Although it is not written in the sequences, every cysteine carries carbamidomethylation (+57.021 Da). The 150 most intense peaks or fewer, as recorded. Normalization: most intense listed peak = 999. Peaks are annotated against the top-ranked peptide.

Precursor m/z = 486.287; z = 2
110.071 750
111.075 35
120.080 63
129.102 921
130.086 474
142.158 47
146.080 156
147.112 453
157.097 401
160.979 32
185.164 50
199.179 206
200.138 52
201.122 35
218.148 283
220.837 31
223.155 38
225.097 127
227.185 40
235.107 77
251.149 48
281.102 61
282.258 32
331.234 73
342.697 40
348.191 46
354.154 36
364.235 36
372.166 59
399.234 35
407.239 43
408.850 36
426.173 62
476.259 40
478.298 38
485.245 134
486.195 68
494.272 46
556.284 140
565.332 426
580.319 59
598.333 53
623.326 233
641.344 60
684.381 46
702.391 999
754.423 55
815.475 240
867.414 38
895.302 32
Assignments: 147.112 y1 +K, 218.148 y2 +A, 331.234 y3 +L, 478.298 y4 +F, 565.332 y5 +S, 702.391 y6 +H, 815.475 y7 +L, 157.097 b1 +[Carbamyl]-L, 407.239 b3 +LH, 494.272 b4 +S, 641.344 b5 +F, 754.423 b6 +L, 130.086 y1-NH3, 200.138 y2-H2O, 201.122 y2-NH3, 684.381 y6-H2O, 342.697 y6-H2O++, 399.234 y7-H2O++, 476.259 b4-H2O, 623.326 b5-H2O, 129.102 a1, 223.155 LH-CO internal, 225.097 HS internal, 235.107 SF internal, 251.149 LH internal, 348.191 SFL internal, 354.154 HSF-H2O internal, 372.166 HSF internal, 110.071 immonium H, 120.080 immonium F, 111.075 immonium H M+1
Top hit: [Carbamyl]-LLHSFLAK - 90%
PTMs: carbamylation on the N-terminus | Elemental formula: C46H74N12O11 | Monoisotopic mass: 970.5600 Da | Cleavages seen: 7 of 7 | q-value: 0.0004 | From protein: Acyl-coenzyme A thioesterase 9, mitochondrial (ACOT9, Q9Y305) | Residues: 66-73 | Organism: Homo sapiens

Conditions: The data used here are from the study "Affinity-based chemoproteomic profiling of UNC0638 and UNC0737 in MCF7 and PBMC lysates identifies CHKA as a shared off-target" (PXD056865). The sample derives from Homo sapiens. Recorded for this sample: strain: peripheral blood mononuclear cells; material: whole cell lysate; extract: affinity pull-down on immobilised UNC0965 (biotinylated UNC0638). Proteins were digested with trypsin. The instrument in this experiment was Q Exactive. Fragment peaks have been charge-reduced to 1+ wherever their charge could be determined.